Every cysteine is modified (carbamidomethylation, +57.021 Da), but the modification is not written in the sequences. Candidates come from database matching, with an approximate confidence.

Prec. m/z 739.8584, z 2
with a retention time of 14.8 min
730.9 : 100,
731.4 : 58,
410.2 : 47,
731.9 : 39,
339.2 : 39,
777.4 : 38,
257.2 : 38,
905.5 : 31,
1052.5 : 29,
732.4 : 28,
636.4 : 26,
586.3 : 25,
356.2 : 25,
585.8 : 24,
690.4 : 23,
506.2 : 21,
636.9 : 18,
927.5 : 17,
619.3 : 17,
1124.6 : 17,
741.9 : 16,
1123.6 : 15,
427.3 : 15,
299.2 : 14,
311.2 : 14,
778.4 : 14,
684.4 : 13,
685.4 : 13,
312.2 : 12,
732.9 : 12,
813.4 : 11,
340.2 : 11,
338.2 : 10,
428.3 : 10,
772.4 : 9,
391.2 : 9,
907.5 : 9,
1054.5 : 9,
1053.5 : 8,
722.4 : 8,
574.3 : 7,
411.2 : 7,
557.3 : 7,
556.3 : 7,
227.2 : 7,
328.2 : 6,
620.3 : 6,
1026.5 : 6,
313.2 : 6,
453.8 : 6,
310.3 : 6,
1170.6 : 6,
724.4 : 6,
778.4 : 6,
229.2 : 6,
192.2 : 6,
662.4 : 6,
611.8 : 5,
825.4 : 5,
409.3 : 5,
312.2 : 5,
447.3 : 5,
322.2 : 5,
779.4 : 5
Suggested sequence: QGAVAFQSALDEDK (99%)
Modified residues: none
Monoisotopic mass: 1477.7049 Da
Error: -1.8 ppm
Explained intensity: 54%
Organism: Saccharomyces cerevisiae
Measured neutral mass: 1477.702 Da
Matched peaks: 229.2 is a3+, 257.2 is b3+, 328.2 is a4+, 338.2 is b4-H2O+, 339.2 is b4-NH3+, 356.2 is b4+, 391.2 is y3+, 409.3 is b5-H2O+, 410.2 is b5-NH3+, 411.2 is b5-NH3+ 13C, 427.3 is b5+, 506.2 is y4+, 556.3 is b6-H2O+, 557.3 is b6-NH3+, 574.3 is b6+, 611.8 is y11++, 619.3 is y5+, 620.3 is y5+ 13C, 684.4 is b7-H2O+, 690.4 is y6+, 730.9 is precursor-H2O++, 772.4 is b8-NH3+, 777.4 is y7+, 778.4 is y7+ 13C, 905.5 is y8+, 1052.5 is y9+, 1053.5 is y9+ 13C, 1123.6 is y10+

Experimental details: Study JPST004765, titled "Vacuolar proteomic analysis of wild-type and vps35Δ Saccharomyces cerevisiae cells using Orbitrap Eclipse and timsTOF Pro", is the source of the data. Species sampled: Saccharomyces cerevisiae. Sample conditions: strain: BY4741; material: isolated vacuoles; genotype: vps35 deletion; time: stationary phase. Cleaved with trypsin. Fragment m/z values are accurate only to about 0.5.